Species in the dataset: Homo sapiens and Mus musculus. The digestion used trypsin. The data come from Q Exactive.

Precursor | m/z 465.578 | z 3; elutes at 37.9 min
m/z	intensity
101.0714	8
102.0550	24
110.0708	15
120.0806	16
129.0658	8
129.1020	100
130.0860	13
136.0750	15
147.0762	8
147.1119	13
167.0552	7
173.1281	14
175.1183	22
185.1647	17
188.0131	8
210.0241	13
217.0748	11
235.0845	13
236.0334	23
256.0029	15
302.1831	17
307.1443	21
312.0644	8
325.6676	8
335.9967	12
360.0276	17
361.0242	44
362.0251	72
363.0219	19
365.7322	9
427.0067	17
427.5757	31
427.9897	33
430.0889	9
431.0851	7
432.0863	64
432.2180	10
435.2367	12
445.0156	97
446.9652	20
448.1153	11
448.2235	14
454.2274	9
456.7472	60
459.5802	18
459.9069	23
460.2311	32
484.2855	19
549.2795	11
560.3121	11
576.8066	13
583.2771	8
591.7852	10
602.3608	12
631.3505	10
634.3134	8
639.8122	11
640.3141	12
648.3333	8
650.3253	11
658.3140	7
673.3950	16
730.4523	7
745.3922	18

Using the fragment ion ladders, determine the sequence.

Since the precursor at m/z 465.578 has charge 3+, its neutral mass is 1393.712 Da.

Reading the y ions from the C-terminus, with water plus a proton (19.018) as the start:
y1 147.1119: +128.0941 = K
y2 307.1443: +160.0324 = C(+57.02)
y3 435.2367: +128.0924 = K
y4 549.2795: +114.0428 = N
y5 650.3253: +101.0458 = T
Going from the last y ion to the whole peptide (MH+): 744.39 = a gap of unknown composition

b ladder (N-terminus first), start = proton (1.007):
b(n) 484.2855: +483.2782 = a gap of unknown composition
b(n) 631.3505: +147.0650 = F
b(n) 745.3922: +114.0417 = N

So far the sequence reads <483.2782>FNTNKC(cam)K, with masses in place of the unread parts.

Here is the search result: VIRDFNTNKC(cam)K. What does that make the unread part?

483.2782 Da is VIRD, whose residues add up to 483.281.
Its calculated mass is 1393.714 Da, and the precursor gives 1393.712.

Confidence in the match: 99%
Fragment ions: y_1 at 147.1119 | y_2 at 307.1443 | y_3 at 435.2367 | y_4 at 549.2795 | y_5 at 650.3253 | y_5^2+ at 325.6676 | y_9^2+ at 591.7852 | y_10^2+ at 648.3333 | b_4 at 484.2855 | b_5 at 631.3505 | b_6 at 745.3922 | y_1-18 at 129.1020 | y_1-17 at 130.0860 | y_9-17^2+ at 583.2771 | y_10-17^2+ at 639.8122 | a_2 at 185.1647 | imm. F at 120.0806 | y_10-17^2+ 13C at 640.3141